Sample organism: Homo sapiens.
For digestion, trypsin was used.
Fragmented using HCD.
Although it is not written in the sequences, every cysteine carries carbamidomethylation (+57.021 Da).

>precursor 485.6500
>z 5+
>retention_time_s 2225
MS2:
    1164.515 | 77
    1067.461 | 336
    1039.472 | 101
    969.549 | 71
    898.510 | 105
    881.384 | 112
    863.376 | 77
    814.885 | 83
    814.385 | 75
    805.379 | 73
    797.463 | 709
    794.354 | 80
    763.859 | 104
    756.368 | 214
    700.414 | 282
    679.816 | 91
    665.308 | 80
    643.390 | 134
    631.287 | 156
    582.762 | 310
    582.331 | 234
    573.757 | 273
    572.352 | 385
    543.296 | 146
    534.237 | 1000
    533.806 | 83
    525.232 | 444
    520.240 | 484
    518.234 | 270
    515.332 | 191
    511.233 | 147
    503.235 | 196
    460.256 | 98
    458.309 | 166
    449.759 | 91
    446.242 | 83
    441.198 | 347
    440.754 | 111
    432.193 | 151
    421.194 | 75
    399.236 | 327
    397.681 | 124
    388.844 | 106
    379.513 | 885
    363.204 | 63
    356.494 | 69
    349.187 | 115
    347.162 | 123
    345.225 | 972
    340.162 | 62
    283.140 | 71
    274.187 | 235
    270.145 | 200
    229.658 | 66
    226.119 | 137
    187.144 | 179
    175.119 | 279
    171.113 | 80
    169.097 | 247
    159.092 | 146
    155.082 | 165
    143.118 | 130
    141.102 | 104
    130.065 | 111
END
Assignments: 175.119 y1; 274.187 y2; 345.225 y3; 458.309 y4; 229.658 y4++; 515.332 y5; 572.352 y6; 643.390 y7; 700.414 y8; 797.463 y9; 399.236 y9++; 898.510 y10; 449.759 y10++; 969.549 y11; 533.806 y12++; 582.331 y13++; 665.308 b6; 794.354 b7; 397.681 b7++; 881.384 b8; 441.198 b8++; 1067.461 b9; 534.237 b9++; 356.494 b9+++; 1164.515 b10; 582.762 b10++; 388.844 b10+++; 631.287 b11++; 421.194 b11+++; 679.816 b12++; 763.859 b14++; 814.385 b15++; 440.754 y10-H2O++; 863.376 b8-H2O; 432.193 b8-H2O++; 525.232 b9-H2O++; 573.757 b10-H2O++; 805.379 b15-H2O++; 1039.472 a9; 141.102 int PA-CO; 143.118 int GL-CO; 155.082 int PG; 169.097 int PA; 171.113 int GL; 226.119 int PGA; 270.145 int PAT; 283.140 int PGAG; 340.162 int PGAGG; 363.204 int PPPA; 460.256 int PPPPA; 159.092 W immonium; 814.885 b15++ M+1
Best hit: AGNREHESWPPPPATPGAGGLAVR (0.99)
Modifications: none
Elemental formula: C106H162N34O32
Mass error: +1.7 ppm
Explained intensity: 78%
Cleavages seen: 18 of 23
From protein: N-acetylglucosamine-1-phosphodiester alpha-N-acetylglucosaminidase (NAGPA, Q9UK23)
Protein's organism: Homo sapiens
Observed mass: 2423.214 Da
Stretches of unproven order: A1-H6